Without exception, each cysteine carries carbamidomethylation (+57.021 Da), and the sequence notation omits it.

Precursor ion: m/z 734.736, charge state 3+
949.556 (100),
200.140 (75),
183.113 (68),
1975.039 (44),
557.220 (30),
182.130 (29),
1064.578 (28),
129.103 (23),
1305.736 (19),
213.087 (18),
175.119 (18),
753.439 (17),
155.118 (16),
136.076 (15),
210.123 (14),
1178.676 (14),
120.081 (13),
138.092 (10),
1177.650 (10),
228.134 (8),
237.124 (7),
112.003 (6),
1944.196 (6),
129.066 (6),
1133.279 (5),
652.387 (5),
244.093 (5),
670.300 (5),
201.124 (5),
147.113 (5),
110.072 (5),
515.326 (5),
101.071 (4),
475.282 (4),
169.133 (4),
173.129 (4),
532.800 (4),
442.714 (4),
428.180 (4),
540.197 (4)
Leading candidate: QVPDTNEIKIDPVTHNLIR (high, 90%)
PTMs: none | Calculated monoisotopic mass: 2201.1804 Da | Bonds covered: 8 of 18 | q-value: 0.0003 | From protein: Electron transfer flavoproteinalpha/beta-subunit (TPE_1252, S5ZMC3) | Residues: 9-27 | Measured neutral mass: 2201.186 Da
Annotated peaks: 101.071: a1; 110.072: imm(H); 173.129: int VT-CO; 175.119: y1; 183.113: int VT-H2O; 200.140: a2; 201.124: int VT; 210.123: b2-H2O; 213.087: int PD; 228.134: b2; 244.093: int NE; 428.180: int PDTN; 475.282: y8^2; 515.326: y4; 532.800: y9^2; 557.220: int PDTNE; 652.387: y5; 670.300: int PDTNEI; 753.439: y6; 949.556: y8; 1064.578: y9; 1177.650: y10; 1975.039: y17

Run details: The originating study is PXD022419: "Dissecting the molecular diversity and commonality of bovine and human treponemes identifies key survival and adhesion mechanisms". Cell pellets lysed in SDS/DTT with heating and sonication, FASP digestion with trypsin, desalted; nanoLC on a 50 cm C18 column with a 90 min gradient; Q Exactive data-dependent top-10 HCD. Digestion protease: trypsin. Note that the instrument was Q Exactive.